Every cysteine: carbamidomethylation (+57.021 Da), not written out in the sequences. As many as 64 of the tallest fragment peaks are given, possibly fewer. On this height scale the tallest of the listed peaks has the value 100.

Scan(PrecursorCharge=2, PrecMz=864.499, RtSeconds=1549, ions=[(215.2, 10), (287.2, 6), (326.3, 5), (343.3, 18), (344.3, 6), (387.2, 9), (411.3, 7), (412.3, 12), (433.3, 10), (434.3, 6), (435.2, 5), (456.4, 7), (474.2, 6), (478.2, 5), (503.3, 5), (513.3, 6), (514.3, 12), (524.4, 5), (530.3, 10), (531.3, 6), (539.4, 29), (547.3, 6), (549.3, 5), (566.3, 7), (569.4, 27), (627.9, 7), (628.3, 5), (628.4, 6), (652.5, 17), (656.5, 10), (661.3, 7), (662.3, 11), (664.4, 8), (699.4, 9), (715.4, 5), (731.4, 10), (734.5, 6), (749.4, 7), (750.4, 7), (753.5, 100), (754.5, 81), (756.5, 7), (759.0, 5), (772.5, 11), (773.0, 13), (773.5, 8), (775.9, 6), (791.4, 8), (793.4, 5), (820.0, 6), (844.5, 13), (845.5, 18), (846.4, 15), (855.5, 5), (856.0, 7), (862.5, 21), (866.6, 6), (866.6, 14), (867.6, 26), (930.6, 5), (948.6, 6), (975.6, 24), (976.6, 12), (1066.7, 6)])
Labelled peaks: 753.5 [y7], 569.4 [y5], 975.6 [b9], 862.5 [b8], 845.5 [b8-NH3], 343.3 [y3], 866.6 [y8], 844.5 [b8-H2O], 976.6 [b9 13C], 662.3 [b6], 772.5 [y14^2], 656.5 [y6], 731.4 [b7-H2O], 215.2 [y2], 530.3 [b5-H2O], 433.3 [b4], 749.4 [b7], 456.4 [y4], 1066.7 [y10], 855.5 [precursor-H2O^2], 326.3 [y3-NH3]
Call: AIFTDNSLLPSLIKPV, probability 99%
PTMs: none
Elemental formula: C81H134N18O23
Monoisotopic mass: 1726.9869 Da
Intensity explained: 45%
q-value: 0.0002
Protein: Long-chain-fatty-acid--CoA ligase 1 (FAA1, P30624)
Location: 176-191
Organism: Saccharomyces cerevisiae
Peptide ends: one end was not made by the enzyme
Residues whose order the peaks leave open: A1-I2, F3-T4, D5-N6, P15-V16

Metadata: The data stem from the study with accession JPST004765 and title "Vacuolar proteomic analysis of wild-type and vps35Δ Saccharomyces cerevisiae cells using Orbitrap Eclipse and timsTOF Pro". The analysed material came from Saccharomyces cerevisiae. Sample details: strain: BY4741; material: isolated vacuoles; genotype: wild type; time: stationary phase. The digestion used trypsin. MS2 resolution: low (0.5 m/z tolerance).